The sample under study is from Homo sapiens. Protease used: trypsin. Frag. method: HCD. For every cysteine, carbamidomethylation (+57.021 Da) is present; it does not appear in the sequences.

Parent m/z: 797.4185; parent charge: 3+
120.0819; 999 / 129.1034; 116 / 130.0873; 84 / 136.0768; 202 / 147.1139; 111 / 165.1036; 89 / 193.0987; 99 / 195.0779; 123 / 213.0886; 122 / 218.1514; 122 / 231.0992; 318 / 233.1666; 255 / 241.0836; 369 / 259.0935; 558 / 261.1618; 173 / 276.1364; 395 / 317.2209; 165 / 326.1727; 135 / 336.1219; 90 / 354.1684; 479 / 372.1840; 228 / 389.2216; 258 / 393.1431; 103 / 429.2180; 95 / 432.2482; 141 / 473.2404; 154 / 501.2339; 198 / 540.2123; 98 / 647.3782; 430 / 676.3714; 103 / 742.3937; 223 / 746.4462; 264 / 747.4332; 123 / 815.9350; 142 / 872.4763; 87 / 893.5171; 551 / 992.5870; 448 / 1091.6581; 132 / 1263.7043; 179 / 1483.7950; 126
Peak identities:
ion	m/z
y1	147.1139
y2	218.1514
y3	317.2209
y4	432.2482
y6	647.3782
y7	746.4462
y8	893.5171
y9	992.5870
y10	1091.6581
y12	1263.7043
y14	1483.7950
y14 2+	742.3937
y15 2+	815.9350
y16 2+	872.4763
b2	259.0935
y1-H2O	129.1034
y1-NH3	130.0873
b2-H2O	241.0836
b3-H2O	354.1684
b4-H2O	501.2339
a2	231.0992
internal LF-CO	233.1666
internal LF	261.1618
internal FQ	276.1364
internal YGD	336.1219
internal LFQ	389.2216
internal GYGD	393.1431
immonium F	120.0819
immonium Y	136.0768
Candidate: EELFQLFGYGDVVFVSKDVAK
Conf.: 99%
Alternative assignments: nothing close
Modified residues: none
Molecular formula: C113H168N24O33
Share of listed intensity explained: 85%
Source protein: Ketohexokinase (KHK, P50053)
Species: Homo sapiens
Order not fixed by the main ion series: L3-Q5, G8-Y9, G10-D11, S16-K17